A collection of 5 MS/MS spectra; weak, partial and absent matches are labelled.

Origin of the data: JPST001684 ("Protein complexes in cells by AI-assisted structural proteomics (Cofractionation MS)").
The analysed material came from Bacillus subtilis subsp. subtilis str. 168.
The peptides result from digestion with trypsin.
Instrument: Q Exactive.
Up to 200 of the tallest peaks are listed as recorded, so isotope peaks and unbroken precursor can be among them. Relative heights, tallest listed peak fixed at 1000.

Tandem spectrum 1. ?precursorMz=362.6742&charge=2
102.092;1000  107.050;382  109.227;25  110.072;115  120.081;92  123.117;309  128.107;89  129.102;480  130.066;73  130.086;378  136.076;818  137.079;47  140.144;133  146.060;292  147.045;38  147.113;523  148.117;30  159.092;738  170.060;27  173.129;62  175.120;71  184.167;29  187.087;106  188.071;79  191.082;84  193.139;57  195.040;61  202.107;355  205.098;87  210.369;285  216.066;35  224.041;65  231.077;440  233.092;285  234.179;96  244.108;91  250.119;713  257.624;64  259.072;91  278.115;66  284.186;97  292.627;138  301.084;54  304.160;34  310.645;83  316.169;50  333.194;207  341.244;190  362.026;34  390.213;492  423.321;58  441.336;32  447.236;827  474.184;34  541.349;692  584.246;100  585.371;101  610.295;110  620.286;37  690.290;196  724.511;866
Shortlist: none found

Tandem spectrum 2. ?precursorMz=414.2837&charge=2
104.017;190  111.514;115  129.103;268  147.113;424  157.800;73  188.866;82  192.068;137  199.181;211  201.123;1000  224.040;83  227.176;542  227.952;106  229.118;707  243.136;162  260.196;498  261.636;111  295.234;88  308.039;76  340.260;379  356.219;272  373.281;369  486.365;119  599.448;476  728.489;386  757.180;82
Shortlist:
1) VELLLLK - 98%
Modifications: none
Backbone bonds with an ion: 6 of 6
Organism: Bacillus subtilis
Residues the ladder does not order: none
Ions assigned:
y1-H2O+: 129.10
y1+: 147.11
LL-CO internal: 199.18
a2+: 201.12
LL internal: 227.18
b2+: 229.12
EL internal: 243.14
y2+: 260.20
LLL internal: 340.26
ELL internal: 356.22
y3+: 373.28
y4+: 486.37
y5+: 599.45
y6+: 728.49

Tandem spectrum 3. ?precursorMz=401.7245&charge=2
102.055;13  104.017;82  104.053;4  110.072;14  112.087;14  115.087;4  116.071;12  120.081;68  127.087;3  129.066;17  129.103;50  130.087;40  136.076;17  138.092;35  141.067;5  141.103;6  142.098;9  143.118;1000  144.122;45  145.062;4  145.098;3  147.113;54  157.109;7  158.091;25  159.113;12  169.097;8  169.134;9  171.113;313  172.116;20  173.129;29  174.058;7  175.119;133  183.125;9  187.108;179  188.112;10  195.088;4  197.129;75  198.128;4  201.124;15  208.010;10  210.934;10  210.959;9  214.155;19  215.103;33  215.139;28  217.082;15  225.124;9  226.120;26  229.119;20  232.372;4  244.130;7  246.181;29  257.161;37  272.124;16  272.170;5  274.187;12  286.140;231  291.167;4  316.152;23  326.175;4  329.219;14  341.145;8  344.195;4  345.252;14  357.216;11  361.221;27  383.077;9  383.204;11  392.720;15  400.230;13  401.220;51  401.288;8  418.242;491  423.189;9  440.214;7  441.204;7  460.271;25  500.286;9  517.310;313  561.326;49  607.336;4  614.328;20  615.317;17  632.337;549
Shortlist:
1) GLDVGSVR - 95%
Modifications: none
Backbone bonds with an ion: 6 of 7
Organism: Bacillus subtilis
Residues the ladder does not order: G1-L2
Ions assigned:
Imm-R-NH3: 112.09
a2+: 143.12
a2+ isotope: 144.12
GS internal: 145.06
y1-H2O+: 157.11
y1-NH3+: 158.09
SV-CO internal: 159.11
SV-H2O internal: 169.10
b2+: 171.11
b2+ isotope: 172.12
y1+: 175.12
SV internal: 187.11
SV internal isotope: 188.11
LD-CO internal: 201.12
DV internal: 215.10
VGS-H2O internal: 226.12
LD internal: 229.12
VGS internal: 244.13
y2-NH3+: 257.16
DVG internal: 272.12
y2+: 274.19
b3+: 286.14
y3-NH3+: 344.20
y3+: 361.22
prec-H2O++: 392.72
y4-H2O+: 400.23
y4+: 418.24
y5-NH3+: 500.29
y5+: 517.31
y6-H2O+: 614.33
y6+: 632.34

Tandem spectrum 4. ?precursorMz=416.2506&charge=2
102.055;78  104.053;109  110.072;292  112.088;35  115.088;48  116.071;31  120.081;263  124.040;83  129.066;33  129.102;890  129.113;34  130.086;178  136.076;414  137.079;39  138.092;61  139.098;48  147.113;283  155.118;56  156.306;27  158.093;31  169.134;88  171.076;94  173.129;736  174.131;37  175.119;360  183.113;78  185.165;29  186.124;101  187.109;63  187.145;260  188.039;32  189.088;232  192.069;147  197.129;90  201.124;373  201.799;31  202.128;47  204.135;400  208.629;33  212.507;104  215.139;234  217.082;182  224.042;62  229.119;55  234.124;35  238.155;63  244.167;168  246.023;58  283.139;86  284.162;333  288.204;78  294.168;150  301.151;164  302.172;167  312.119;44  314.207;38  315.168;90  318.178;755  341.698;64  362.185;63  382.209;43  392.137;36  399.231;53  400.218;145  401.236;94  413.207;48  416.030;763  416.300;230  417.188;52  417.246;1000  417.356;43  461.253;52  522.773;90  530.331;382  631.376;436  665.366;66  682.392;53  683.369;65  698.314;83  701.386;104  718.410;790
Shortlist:
1) ISTIVNGK - 95%
Modifications: none
Backbone bonds with an ion: 6 of 7
Organism: Bacillus subtilis
Residues the ladder does not order: I4-V5
Ions assigned:
y1-H2O+: 129.10
y1-NH3+: 130.09
y1+: 147.11
ST-H2O internal: 171.08
a2+: 173.13
a2+ isotope: 174.13
b2-H2O+: 183.11
y2-H2O+: 186.12
y2-NH3+: 187.11
TI-CO internal: 187.15
ST internal: 189.09
TI-H2O internal: 197.13
b2+: 201.12
b2+ isotope: 202.13
y2+: 204.14
TI internal: 215.14
b3-H2O+: 284.16
y3-NH3+: 301.15
b3+: 302.17
TIV internal: 314.21
y3+: 318.18
y4-NH3+: 400.22
y5+: 530.33
y6+: 631.38
y7-NH3+: 701.39
y7+: 718.41

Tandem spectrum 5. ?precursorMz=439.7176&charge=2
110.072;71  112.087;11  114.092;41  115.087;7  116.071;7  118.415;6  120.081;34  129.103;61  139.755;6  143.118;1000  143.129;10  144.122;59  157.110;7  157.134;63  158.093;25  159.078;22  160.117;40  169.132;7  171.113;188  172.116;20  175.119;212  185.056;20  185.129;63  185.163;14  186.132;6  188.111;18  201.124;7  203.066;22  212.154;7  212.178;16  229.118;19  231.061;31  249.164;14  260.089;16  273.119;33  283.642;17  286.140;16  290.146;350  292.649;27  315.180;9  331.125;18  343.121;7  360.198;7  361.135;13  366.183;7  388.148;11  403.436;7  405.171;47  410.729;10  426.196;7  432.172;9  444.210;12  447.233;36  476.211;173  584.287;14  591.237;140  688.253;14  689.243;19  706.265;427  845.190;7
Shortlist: none found